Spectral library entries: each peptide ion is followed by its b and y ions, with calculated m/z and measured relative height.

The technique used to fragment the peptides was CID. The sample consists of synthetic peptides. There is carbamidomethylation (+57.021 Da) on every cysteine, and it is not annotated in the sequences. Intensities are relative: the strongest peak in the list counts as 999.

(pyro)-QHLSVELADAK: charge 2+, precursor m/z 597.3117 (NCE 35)
• 218.15: 100 <y2>
• 249.10: 589 <b2>
• 333.18: 120 <y3>
• 362.18: 430 <b3>
• 404.21: 190 <y4>
• 431.23: 190 <b8²⁺>
• 449.21: 230 <b4>
• 517.30: 240 <y5>
• 524.26: 20 <b10²⁺>
• 541.80: 10 <y10²⁺>
• 548.28: 100 <b5>
• 646.34: 709 <y6>
• 677.33: 270 <b6>
• 745.41: 390 <y7>
• 790.41: 170 <b7>
• 832.44: 999 <y8>
• 861.45: 150 <b8>
• 945.53: 390 <y9>
• 976.47: 220 <b9>
• 1047.51: 90 <b10>

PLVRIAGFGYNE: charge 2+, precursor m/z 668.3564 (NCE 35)
• 211.14: 30 <b2>
• 262.10: 130 <y2>
• 310.21: 30 <b3>
• 425.17: 60 <y3>
• 427.77: 20 <b8²⁺>
• 456.28: 60 <b9²⁺>
• 466.31: 100 <b4>
• 482.19: 110 <y4>
• 513.75: 50 <y9²⁺>
• 537.81: 170 <b10²⁺>
• 563.29: 50 <y10²⁺>
• 579.40: 320 <b5>
• 594.83: 689 <b11²⁺>
• 619.83: 90 <y11²⁺>
• 629.26: 170 <y5>
• 650.43: 999 <b6>
• 686.28: 180 <y6>
• 707.46: 130 <b7>
• 757.32: 90 <y7>
• 854.52: 500 <b8>
• 870.40: 40 <y8>
• 911.55: 150 <b9>
• 1026.50: 70 <y9>
• 1074.61: 340 <b10>
• 1125.57: 70 <y10>
• 1188.65: 30 <b11>
• 1238.65: 10 <y11>

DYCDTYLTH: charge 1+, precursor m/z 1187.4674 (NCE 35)
• 370.21: 143 <y3>
• 439.13: 194 <b3>
• 533.27: 173 <y4>
• 554.16: 122 <b4>
• 634.32: 418 <y5>
• 655.20: 326 <b5>
• 749.35: 133 <y6>
• 818.27: 560 <b6>
• 909.38: 245 <y7>
• 931.35: 836 <b7>
• 1032.40: 938 <b8>
• 1072.44: 999 <y8>

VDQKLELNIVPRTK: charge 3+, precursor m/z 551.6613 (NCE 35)
• 215.10: 30 <b2>
• 251.16: 30 <y4²⁺>
• 300.70: 50 <y5²⁺>
• 343.16: 20 <b3>
• 357.24: 20 <y6²⁺>
• 404.26: 10 <y3>
• 414.26: 50 <y7²⁺>
• 470.80: 130 <y8²⁺>
• 471.26: 90 <b4>
• 501.31: 999 <y4>
• 527.30: 110 <b9²⁺>
• 535.32: 20 <y9²⁺>
• 576.83: 40 <b10²⁺>
• 584.34: 20 <b5>
• 591.86: 60 <y10²⁺>
• 600.38: 290 <y5>
• 655.91: 130 <y11²⁺>
• 703.41: 20 <b12²⁺>
• 713.38: 160 <b6>
• 719.94: 120 <y12²⁺>
• 753.94: 20 <b13²⁺>
• 777.45: 220 <y13²⁺>
• 826.47: 50 <b7>
• 827.51: 70 <y7>
• 940.51: 150 <b8>
• 1053.59: 110 <b9>

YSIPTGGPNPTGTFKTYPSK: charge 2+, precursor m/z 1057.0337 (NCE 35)
• 331.20: 90 <y3>
• 494.26: 50 <y4>
• 595.31: 40 <y5>
• 619.31: 10 <b6>
• 670.85: 20 <y12²⁺>
• 676.33: 20 <b7>
• 719.37: 10 <y13²⁺>
• 723.40: 50 <y6>
• 747.88: 10 <y14²⁺>
• 759.88: 20 <b15²⁺>
• 776.39: 80 <y15²⁺>
• 810.41: 30 <b16²⁺>
• 826.92: 40 <y16²⁺>
• 870.47: 80 <y7>
• 875.44: 999 <y17²⁺>
• 887.43: 20 <b9>
• 931.99: 60 <y18²⁺>
• 971.52: 20 <y8>
• 975.50: 70 <y19²⁺>
• 983.98: 40 <b19²⁺>
• 984.48: 50 <b10>
• 1028.54: 100 <y9>
• 1142.55: 20 <b12>
• 1226.64: 160 <y11>
• 1243.60: 20 <b13>
• 1437.74: 80 <y13>
• 1494.76: 30 <y14>
• 1518.76: 20 <b15>
• 1551.78: 40 <y15>
• 1619.81: 30 <b16>
• 1652.83: 20 <y16>
• 1749.88: 40 <y17>
• 1782.87: 120 <b17>

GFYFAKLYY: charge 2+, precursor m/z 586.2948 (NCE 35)
• 182.08: 250 <y1>
• 205.10: 70 <b2>
• 345.14: 230 <y2>
• 368.16: 220 <b3>
• 458.23: 50 <y3>
• 484.25: 490 <y7²⁺>
• 495.76: 130 <b8²⁺>
• 515.23: 120 <b4>
• 557.78: 140 <y8²⁺>
• 657.36: 370 <y5>
• 714.36: 60 <b6>
• 804.43: 500 <y6>
• 827.45: 280 <b7>
• 967.49: 330 <y7>
• 990.51: 999 <b8>

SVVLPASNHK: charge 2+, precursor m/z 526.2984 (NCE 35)
• 187.11: 100 <b2>
• 286.18: 360 <b3>
• 327.17: 150 <y6²⁺>
• 383.71: 60 <y7²⁺>
• 399.26: 120 <b4>
• 433.25: 190 <y8²⁺>
• 485.25: 20 <y4>
• 556.28: 20 <y5>
• 653.34: 999 <y6>
• 654.38: 300 <b7>
• 766.42: 210 <y7>
• 865.49: 140 <y8>

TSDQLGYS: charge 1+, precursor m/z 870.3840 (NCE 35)
• 326.13: 20 <y3>
• 432.17: 60 <b4>
• 439.22: 30 <y4>
• 545.26: 210 <b5>
• 567.28: 70 <y5>
• 602.28: 150 <b6>
• 682.30: 40 <y6>
• 765.34: 999 <b7>

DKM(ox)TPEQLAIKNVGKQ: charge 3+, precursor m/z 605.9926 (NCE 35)
• 244.13: 70 <b2>
• 275.17: 10 <y2>
• 332.19: 40 <y3>
• 337.20: 20 <y6²⁺>
• 391.16: 30 <b3>
• 393.75: 30 <y7²⁺>
• 423.69: 20 <b7²⁺>
• 429.26: 40 <y8²⁺>
• 431.26: 20 <y4>
• 480.23: 30 <b8²⁺>
• 485.81: 20 <y9²⁺>
• 492.21: 70 <b4>
• 515.75: 30 <b9²⁺>
• 545.30: 130 <y5>
• 549.84: 60 <y10²⁺>
• 572.29: 20 <b10²⁺>
• 589.27: 20 <b5>
• 662.88: 380 <y12²⁺>
• 673.40: 120 <y6>
• 693.36: 30 <b12²⁺>
• 713.41: 480 <y13²⁺>
• 718.31: 30 <b6>
• 742.89: 60 <b13²⁺>
• 771.40: 80 <b14²⁺>
• 786.48: 569 <y7>
• 835.45: 999 <b15²⁺>
• 846.37: 30 <b7>
• 857.52: 110 <y8>
• 959.45: 30 <b8>
• 970.60: 30 <y9>
• 1030.49: 40 <b9>
• 1143.57: 60 <b10>